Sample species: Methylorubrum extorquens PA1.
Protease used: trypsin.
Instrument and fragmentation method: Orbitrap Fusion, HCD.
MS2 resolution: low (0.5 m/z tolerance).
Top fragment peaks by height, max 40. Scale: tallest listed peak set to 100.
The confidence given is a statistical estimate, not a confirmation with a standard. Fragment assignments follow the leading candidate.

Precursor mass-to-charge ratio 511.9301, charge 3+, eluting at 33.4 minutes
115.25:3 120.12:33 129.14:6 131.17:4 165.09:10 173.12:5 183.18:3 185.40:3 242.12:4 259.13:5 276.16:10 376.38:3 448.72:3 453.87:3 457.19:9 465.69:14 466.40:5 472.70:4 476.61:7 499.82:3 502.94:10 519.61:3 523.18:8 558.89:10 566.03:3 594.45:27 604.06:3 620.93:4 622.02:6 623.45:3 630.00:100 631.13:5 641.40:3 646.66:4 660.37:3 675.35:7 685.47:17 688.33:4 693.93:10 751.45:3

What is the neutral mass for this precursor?
1532.768 Da [(m/z − 1.00728) × 3].

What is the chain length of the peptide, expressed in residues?
Its length is 15 residues.

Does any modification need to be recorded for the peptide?
Negative.

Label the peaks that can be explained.
* 675.35 = y7
* 465.69 = y9 2+
* 523.18 = y10 2+
* 558.89 = y11 2+
* 594.45 = y12 2+
* 630.00 = y13 2+
* 693.93 = y14 2+
* 276.16 = b2
* 259.13 = b2-NH3
* 120.12 = immonium F

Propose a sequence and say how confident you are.
FQAAADRVGGELGSR, probability 99%

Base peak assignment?
m/z 630.00 = y13 2+; the last 13 residues (AAADRVGGELGSR), charge 2+.

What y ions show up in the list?
y7, y9, y10, y11, y12, y13 and y14.

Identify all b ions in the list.
b2.